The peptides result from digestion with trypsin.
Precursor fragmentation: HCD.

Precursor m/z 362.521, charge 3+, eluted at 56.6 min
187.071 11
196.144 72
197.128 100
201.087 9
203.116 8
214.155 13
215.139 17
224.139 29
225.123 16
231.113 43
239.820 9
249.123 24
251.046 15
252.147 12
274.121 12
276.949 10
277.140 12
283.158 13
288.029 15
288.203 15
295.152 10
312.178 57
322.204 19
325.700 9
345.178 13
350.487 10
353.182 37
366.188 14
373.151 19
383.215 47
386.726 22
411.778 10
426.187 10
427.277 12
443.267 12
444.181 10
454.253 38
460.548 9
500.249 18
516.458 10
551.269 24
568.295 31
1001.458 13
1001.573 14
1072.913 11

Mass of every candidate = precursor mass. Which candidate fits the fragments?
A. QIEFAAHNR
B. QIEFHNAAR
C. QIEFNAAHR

Candidate C.

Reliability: confident
Explained peaks: y2 (312.178); y3 (383.215); y4 (454.253); b3-H2O (353.182); y5 (568.295); b2-H2O (224.139); y5-NH3 (551.269); b4-H2O (500.249); b2-NH3 (225.123); y3-NH3 (366.188); a2 (214.155); y2-NH3 (295.152)